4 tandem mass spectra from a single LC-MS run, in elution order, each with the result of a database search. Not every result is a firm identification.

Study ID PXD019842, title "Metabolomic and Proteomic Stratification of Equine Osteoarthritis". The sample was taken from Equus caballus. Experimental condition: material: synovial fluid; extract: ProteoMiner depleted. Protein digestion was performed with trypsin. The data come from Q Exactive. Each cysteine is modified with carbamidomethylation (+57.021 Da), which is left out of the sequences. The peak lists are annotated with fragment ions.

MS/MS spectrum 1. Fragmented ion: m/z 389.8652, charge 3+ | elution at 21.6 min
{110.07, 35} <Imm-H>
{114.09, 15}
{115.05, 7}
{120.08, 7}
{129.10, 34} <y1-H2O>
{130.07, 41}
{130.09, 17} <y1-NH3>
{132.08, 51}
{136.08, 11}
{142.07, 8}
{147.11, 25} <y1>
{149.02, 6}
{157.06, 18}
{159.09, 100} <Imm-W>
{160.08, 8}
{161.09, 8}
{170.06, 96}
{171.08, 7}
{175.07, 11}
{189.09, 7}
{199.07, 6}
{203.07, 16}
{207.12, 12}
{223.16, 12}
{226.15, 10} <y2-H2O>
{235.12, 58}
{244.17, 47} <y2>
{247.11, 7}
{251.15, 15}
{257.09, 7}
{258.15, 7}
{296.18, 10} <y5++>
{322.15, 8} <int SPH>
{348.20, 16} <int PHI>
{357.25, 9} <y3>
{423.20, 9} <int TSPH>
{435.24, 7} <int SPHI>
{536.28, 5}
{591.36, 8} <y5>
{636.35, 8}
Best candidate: WSDTSPHIPK
Reliability: 0.90
Mods: none; Cleavages seen: 4 of 9; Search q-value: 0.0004; Protein: Plasminogen (PLG, A0A9L0SQ87); Position in protein: 194-203

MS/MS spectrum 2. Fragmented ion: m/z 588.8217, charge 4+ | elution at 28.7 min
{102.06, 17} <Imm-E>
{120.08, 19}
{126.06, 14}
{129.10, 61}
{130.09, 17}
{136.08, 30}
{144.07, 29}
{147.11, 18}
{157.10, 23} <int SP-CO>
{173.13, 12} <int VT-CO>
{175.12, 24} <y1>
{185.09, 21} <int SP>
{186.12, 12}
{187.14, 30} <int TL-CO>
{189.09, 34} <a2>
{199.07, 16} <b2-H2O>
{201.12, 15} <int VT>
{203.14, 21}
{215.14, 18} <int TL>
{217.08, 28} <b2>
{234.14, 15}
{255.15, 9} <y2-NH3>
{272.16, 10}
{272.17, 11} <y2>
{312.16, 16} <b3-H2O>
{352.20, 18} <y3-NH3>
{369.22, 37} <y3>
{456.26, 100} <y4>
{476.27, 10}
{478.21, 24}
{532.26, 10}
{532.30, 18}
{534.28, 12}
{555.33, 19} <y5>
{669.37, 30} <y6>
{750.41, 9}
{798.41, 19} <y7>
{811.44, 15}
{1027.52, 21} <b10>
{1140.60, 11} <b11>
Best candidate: DTLTSRPAQGIVTTLENVSPPR
Reliability: 0.90
Mods: none; Cleavages seen: 10 of 21; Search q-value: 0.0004; Protein: Fibronectin (FN1, Q28377); Position in protein: 1888-1909

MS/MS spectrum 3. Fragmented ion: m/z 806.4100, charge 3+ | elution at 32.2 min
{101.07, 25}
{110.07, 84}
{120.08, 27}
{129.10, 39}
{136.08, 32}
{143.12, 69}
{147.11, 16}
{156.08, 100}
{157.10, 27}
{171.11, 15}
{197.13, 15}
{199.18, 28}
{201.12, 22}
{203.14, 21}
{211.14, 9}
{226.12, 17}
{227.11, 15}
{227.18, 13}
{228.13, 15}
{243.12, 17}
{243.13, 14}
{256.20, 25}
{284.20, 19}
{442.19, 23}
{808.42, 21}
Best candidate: no reliable match

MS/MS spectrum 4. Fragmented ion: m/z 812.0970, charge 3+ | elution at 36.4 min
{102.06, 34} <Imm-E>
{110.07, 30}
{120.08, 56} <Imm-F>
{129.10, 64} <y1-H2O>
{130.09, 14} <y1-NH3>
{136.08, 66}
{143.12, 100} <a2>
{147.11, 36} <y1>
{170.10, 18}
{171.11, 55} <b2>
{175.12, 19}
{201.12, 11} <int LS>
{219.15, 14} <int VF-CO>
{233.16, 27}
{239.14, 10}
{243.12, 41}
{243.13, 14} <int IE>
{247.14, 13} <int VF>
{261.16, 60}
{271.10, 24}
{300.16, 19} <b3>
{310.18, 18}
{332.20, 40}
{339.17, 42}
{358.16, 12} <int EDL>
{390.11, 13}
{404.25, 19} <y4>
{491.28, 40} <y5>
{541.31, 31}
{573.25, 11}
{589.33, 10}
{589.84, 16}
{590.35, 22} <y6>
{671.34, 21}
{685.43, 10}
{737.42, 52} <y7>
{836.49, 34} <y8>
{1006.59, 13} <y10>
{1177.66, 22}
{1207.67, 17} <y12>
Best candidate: GIEAGSEDLEILSNGLVFVSSGLK
Reliability: 0.90
Mods: none; Cleavages seen: 10 of 23; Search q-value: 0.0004; Protein: Paraoxonase (PON1, A0A9L0T0M3); Position in protein: 47-70